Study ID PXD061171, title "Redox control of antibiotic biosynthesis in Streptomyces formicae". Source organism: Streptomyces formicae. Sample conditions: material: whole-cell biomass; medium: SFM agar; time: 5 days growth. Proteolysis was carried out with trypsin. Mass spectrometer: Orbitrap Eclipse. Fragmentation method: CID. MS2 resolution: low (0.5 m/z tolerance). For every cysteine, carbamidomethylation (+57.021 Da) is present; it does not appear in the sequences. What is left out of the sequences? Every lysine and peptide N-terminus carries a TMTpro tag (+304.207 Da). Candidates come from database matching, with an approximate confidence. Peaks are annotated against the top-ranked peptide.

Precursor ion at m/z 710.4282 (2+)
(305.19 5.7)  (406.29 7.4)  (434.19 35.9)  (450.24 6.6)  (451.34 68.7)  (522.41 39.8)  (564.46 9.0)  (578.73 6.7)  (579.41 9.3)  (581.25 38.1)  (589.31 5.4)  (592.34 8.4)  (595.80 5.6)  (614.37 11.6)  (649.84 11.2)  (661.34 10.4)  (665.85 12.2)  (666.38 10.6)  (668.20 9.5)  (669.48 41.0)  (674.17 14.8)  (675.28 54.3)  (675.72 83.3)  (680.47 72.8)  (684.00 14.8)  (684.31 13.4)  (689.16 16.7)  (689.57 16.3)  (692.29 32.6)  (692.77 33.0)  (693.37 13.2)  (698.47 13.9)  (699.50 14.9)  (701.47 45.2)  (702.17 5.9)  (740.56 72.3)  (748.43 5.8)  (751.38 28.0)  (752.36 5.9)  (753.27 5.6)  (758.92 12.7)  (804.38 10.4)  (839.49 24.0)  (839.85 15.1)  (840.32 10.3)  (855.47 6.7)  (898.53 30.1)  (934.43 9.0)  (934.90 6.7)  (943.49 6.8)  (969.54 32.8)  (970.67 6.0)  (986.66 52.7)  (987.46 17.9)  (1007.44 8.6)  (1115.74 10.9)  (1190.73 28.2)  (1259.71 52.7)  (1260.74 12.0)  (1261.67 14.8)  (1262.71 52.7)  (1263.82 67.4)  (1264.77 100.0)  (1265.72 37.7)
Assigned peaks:
- 451.34: y1
- 522.41: y2
- 669.48: y3
- 740.56: y4
- 839.49: y5
- 986.66: y6
- 434.19: b1
- 581.25: b2
- 680.47: b3
- 751.38: b4
- 898.53: b5
- 969.54: b6
- 406.29: a1
- 701.47: precursor-H2O^2
- 752.36: b4 iso1
- 970.67: b6 iso1
First choice: EFVAFAK
Confidence: 0.99
Error: -0.0 ppm | Explained intensity: 39% | Bond coverage: 6 of 6 | From protein: Catalase (KY5_1531c, A0A291Q4C0) | Protein's organism: Streptomyces formicae | Observed mass: 1418.842 Da | Residues whose order the peaks leave open: none